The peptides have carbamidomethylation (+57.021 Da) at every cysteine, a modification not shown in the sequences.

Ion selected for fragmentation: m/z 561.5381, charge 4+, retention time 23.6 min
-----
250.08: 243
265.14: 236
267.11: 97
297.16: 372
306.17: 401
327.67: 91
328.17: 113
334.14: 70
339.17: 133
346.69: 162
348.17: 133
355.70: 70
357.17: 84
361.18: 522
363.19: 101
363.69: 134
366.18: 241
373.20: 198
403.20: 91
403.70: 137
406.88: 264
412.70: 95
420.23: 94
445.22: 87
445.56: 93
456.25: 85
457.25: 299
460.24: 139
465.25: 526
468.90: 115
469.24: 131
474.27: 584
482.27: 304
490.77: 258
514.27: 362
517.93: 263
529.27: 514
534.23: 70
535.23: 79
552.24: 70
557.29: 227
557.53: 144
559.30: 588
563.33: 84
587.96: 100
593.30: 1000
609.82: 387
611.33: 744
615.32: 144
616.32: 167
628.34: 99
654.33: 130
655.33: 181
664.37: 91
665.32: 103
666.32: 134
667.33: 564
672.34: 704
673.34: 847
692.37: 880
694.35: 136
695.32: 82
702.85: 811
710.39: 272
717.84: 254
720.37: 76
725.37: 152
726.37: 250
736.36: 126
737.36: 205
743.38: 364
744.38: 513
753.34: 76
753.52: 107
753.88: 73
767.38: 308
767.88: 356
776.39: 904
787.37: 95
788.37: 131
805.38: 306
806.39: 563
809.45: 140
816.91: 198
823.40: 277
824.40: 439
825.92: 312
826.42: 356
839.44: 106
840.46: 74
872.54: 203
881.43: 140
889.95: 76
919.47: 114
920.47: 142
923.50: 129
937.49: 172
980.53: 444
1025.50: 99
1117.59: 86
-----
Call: HVEVQVFADTHGNVVHLGER
Estimated probability: 99%
Close rivals: none
Modified residues: none
Formula: C98H151N31O30
Calculated monoisotopic mass: 2242.1243 Da
Error: -0.5 ppm
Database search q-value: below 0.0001
Precursor neutral mass: 2242.123 Da
Fragment matches: 361.18 is y3 +GER, 474.27 is y4 +L, 611.33 is y5 +H, 306.17 is y5^2, 710.39 is y6 +V, 355.70 is y6^2, 923.50 is y8 +NV, 980.53 is y9 +G, 490.77 is y9^2, 1117.59 is y10 +H, 559.30 is y10^2, 373.20 is y10^3, 609.82 is y11^2 +T, 406.88 is y11^3, 667.33 is y12^2 +D, 445.22 is y12^3, 702.85 is y13^2 +A, 468.90 is y13^3, 776.39 is y14^2 +F, 517.93 is y14^3, 825.92 is y15^2 +V, 889.95 is y16^2 +Q, 366.18 is b3 +HVE, 465.25 is b4 +V, 593.30 is b5 +Q, 297.16 is b5^2, 692.37 is b6 +V, 346.69 is b6^2, 839.44 is b7 +F, 420.23 is b7^2, 1025.50 is b9 +AD, 717.84 is b13^2, 767.38 is b14^2 +V, 816.91 is b15^2 +V, 767.88 is y14-NH3^2, 881.43 is y16-NH3^2, 348.17 is b3-H2O, 664.37 is a6, 557.29 is p-NH3^4, 334.14 is internal FAD, 339.17 is internal EVQ-H2O, 357.17 is internal EVQ, 456.25 is internal VEVQ, 445.56 is y12^3+i, 469.24 is y13^3+i, 557.53 is p-NH3^4+i, 826.42 is y15^2+i
Probable second peptide in the scan: EHGLDLASIAGTGPQGR (3+), giving 267.11 is b2, 457.25 is y4, 514.27 is y5, 552.24 is b5, 615.32 is y6, 672.34 is y7, 736.36 is b7, 743.38 is y8, 823.40 is b8

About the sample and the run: The sample was prepared from Myxococcus xanthus. Sample details: material: cells; treatment: biotin 100 µM and cephalexin 35 µg/ml; time: 4 h; medium: 1% CTT liquid medium; extract: streptavidin enrichment of biotinylated proteins, on-bead tryptic digest. The protease used was trypsin. The instrument in this experiment was Orbitrap Exploris 480; ions were fragmented by HCD.